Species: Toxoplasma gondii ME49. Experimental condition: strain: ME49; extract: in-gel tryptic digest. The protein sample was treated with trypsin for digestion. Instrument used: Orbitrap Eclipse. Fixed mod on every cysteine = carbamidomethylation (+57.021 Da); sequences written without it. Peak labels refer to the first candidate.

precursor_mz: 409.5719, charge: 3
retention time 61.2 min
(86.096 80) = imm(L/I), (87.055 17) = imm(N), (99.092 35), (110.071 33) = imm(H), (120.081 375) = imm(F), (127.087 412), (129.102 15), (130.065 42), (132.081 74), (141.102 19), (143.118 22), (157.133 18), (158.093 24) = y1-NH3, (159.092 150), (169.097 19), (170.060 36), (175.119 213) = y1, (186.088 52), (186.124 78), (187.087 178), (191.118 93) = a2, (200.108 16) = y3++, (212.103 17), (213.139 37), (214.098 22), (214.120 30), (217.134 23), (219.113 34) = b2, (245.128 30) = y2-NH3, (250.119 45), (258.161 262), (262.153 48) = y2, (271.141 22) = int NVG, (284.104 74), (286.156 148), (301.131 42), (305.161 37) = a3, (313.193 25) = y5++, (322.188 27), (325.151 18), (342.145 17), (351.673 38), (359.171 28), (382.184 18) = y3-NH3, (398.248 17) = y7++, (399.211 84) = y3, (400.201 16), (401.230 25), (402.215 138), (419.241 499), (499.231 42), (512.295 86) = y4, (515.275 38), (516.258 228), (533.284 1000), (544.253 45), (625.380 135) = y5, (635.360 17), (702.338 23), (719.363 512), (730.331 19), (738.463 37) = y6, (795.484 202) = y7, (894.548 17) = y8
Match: FANVGILLHSR
Reliability: firm
Elemental formula: C56H91N17O14 | Error: +0.6 ppm | Explained intensity: 26% | Bond coverage: 9 of 10 | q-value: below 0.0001 | Protein: AMP-binding enzyme domain-containing protein (TGME49_310080, A0A125YRV0) | Protein positions: 146-156 | Protein's organism: Toxoplasma gondii | Measured neutral mass: 1225.694 Da | Order not fixed by the main ion series: F1-A2